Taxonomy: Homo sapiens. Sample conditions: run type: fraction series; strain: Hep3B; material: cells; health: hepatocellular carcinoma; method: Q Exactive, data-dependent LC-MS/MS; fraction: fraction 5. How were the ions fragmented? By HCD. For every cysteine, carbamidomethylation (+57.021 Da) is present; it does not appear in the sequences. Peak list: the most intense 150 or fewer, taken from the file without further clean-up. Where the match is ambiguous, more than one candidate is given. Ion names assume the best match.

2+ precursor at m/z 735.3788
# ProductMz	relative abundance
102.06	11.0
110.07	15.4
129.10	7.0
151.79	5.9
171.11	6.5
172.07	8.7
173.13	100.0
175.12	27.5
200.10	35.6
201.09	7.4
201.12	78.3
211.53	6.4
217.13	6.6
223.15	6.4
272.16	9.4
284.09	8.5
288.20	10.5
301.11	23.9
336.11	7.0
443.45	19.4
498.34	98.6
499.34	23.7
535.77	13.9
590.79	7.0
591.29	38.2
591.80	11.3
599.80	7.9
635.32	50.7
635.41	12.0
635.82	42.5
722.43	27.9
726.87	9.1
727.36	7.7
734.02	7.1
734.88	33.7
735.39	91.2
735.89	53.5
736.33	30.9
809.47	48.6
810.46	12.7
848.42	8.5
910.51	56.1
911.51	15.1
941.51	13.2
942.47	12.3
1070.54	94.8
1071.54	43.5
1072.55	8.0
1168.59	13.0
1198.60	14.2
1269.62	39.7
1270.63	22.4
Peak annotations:
- 173.13: a2
- 498.34: y4
- 1070.54: y9
- 201.12: b2
- 910.51: y8
- 635.32: y11++
- 809.47: y7
- 1071.54: y9 isotope
- 635.82: y11++ isotope
- 591.29: y10-NH3++
- 200.10: int(AQ)
- 722.43: y6
- 175.12: y1
- 499.34: y4 isotope
- 110.07: Imm-H
- 911.51: y8 isotope
- 1198.60: y10
- 535.77: y9++
- 288.20: y2
- 272.16: b3
- 726.87: precursor-NH3++
- 1072.55: y9 2nd isotope
- 599.80: y10++
- 590.79: y10-H2O++
Suggested sequence: SIAQCTSSHPIIR
ID confidence: 99%
Formula: C61H104N20O20S | Calculated monoisotopic mass: 1468.7456 Da | Mass error: -1.8 ppm | Intensity explained: 64% | Source protein: Coiled-coil-helix-coiled-coil-helix domain-containing protein 5 (CHCHD5, Q9BSY4) | Residues: 40-52 | Organism: Homo sapiens | Observed mass: 1468.743 Da | Order taken from the database: S1-I2, S8-H9, P10-I11